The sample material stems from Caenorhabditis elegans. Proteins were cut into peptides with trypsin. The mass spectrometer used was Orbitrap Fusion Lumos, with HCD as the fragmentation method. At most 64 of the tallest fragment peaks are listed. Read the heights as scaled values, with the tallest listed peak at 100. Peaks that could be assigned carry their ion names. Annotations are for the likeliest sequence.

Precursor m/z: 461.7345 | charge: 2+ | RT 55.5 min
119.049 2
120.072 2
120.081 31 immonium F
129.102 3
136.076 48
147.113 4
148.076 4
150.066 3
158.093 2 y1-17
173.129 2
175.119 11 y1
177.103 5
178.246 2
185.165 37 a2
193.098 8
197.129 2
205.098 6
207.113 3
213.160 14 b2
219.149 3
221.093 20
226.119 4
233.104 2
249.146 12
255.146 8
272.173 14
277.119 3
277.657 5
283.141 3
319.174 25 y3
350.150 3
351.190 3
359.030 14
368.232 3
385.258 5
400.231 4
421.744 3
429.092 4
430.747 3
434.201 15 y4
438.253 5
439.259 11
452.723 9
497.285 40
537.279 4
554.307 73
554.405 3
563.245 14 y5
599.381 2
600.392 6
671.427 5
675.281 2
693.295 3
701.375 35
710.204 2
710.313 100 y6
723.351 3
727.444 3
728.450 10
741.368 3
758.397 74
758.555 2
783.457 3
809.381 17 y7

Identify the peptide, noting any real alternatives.
IVFEDGSR
Conf.: firm, 98%
Likely interfering peptide: YGFGPQPR [z=2] - 221.093 b2, 272.173 y2, 400.231 y3, 497.285 y4, 554.307 y5, 701.375 y6, 758.397 y7